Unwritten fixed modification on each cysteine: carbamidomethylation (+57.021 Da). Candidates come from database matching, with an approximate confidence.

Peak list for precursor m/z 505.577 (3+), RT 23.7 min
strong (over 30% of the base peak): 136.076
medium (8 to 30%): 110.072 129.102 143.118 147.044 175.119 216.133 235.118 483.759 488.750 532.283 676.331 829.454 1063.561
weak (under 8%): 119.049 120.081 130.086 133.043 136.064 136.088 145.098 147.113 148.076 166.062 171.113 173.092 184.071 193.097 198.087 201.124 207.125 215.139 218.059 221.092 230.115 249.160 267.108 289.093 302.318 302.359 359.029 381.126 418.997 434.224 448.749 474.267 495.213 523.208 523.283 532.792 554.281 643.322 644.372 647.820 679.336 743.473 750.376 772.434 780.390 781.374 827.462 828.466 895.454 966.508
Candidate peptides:
#1 YGCAPHGGAGLGLER: near certain, 99%
Mods: only the fixed ones | Elemental formula: C64H99N21O20S | Share of listed intensity explained: 63% | Bond coverage: 10 of 14 | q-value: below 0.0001 | Protein: aspartate--tRNA ligase (QR46_0173, A0A132P0K0) | Location: 515-529 | Taxon: Giardia duodenalis
Peak identities:
y1 175.119
y4 474.267
y6 644.372
y8 772.434
y9 829.454
y10 966.508
y10^2 483.759
y11 1063.561
y11^2 532.283
y13^2 647.820
y14^2 676.331
b2 221.092
b3 381.126
y11-H2O^2 523.283
a2 193.097
int. GL-CO 143.118
int. GL 171.113
int. PH-CO 207.125
int. GC 218.059
int. PH 235.118
H immonium 110.072
C(cam) immonium 133.043
Y immonium 136.076

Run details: The sample was sourced from Giardia duodenalis assemblage B. Enzyme used for proteolysis: trypsin. Acquisition: HCD on Q Exactive HF.